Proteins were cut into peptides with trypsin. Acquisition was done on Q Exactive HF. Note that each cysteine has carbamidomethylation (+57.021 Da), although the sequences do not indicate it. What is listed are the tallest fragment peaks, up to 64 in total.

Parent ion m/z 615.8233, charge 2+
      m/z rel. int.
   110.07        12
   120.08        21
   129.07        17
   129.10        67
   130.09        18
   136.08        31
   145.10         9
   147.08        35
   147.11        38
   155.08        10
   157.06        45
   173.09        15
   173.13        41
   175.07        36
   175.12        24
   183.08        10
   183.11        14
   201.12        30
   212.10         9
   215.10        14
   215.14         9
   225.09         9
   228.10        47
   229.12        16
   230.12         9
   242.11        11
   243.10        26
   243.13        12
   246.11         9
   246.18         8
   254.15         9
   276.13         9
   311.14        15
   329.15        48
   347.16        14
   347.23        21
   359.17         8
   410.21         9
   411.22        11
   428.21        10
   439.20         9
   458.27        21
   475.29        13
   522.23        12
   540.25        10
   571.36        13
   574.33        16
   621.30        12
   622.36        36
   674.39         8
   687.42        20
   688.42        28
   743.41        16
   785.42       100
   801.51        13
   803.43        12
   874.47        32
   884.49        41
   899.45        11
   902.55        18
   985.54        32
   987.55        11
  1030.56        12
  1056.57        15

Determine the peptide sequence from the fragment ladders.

The precursor is at m/z 615.8233, its charge is 2+, and its neutral mass is 1229.632 Da.

y-ion series, C-terminus onward, starting at 19.018 (water plus a proton):
y1 147.11: +128.09 = K
y2 246.18: +99.07 = V
y3 347.23: +101.05 = T
y4 475.29: +128.06 = Q
y5 622.36: +147.07 = F
y6 785.42: +163.06 = Y
y7 884.49: +99.07 = V
y8 985.54: +101.05 = T
y9 1056.57: +71.03 = A
End of the y ladder to MH+: 174.07 = perhaps S + S

Reading from the N-terminal end, the b series starts at a proton (1.007):
b2 175.07: +174.06 = perhaps S + S
b3 246.11: +71.04 = A
b4 347.16: +101.05 = T

These singly charged ions give only part of the sequence: <gap 174.06>ATVYFQTVK.

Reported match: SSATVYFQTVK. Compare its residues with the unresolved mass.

- SS: calculated 174.064, observed 174.06
The peptide's calculated mass is 1229.629 Da.

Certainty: confident, 99%
Assigned peaks: 120.08 Imm-F; 129.10 y1-H2O; 130.09 y1-NH3; 136.08 Imm-Y; 145.10 internal-AT-CO; 147.08 a2; 147.11 y1; 155.08 internal-AT-H2O; 157.06 b2-H2O; 173.09 internal-AT; 173.13 internal-TV-CO; 175.07 b2; 183.11 internal-TV-H2O; 201.12 internal-TV; 228.10 b3-H2O; 246.11 b3; 246.18 y2; 276.13 internal-FQ; 329.15 b4-H2O; 347.16 b4; 347.23 y3; 410.21 internal-VYF; 428.21 b5-H2O; 439.20 internal-YFQ; 475.29 y4; 540.25 internal-YFQT; 622.36 y5; 785.42 y6; 884.49 y7; 985.54 y8; 1056.57 y9